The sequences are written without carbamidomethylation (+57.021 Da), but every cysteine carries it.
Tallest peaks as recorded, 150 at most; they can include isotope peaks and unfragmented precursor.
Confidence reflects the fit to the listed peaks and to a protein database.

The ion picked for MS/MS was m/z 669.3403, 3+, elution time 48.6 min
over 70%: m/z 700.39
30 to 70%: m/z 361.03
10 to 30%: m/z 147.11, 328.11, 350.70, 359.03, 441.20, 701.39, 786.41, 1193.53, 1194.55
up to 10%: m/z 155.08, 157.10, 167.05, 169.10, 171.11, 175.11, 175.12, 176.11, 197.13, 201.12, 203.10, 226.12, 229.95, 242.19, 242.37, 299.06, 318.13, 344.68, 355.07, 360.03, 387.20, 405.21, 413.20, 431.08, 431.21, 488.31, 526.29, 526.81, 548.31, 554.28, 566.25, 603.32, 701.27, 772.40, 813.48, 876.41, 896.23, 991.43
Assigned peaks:
y1	147.11
y4	488.31
y6	700.39
y6²⁺	350.70
y7	813.48
b2	203.10
b3	318.13
b4	431.21
b6²⁺	344.68
b11	1193.53
y2-H2O	242.19
b4-H2O	413.20
a2	175.11
internal-PDD	328.11
internal-KEF-H2O	387.20
internal-KEF	405.21
internal-DIPD	441.20
internal-PDDIL	554.28
y6 M+1	701.39
ID: TTDLKEFADGDIPDDILK
Match probability: 90%
Other contenders: none
Calculated mass: 2004.9892 Da
Mass error: +4.9 ppm
Share of listed intensity explained: 56%
Bond coverage: 8 of 17
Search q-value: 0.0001
Protein: Uncharacterized protein (TGGT1_223070, S7VTV4)
Location: 7-24
Order not fixed by the main ion series: K5-E6, F7-D11, P13-D14, D15-L17

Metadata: The origin of the sample is Toxoplasma gondii GT1. The protein sample was treated with trypsin for digestion. The experiment used Q Exactive Plus as its mass spectrometer.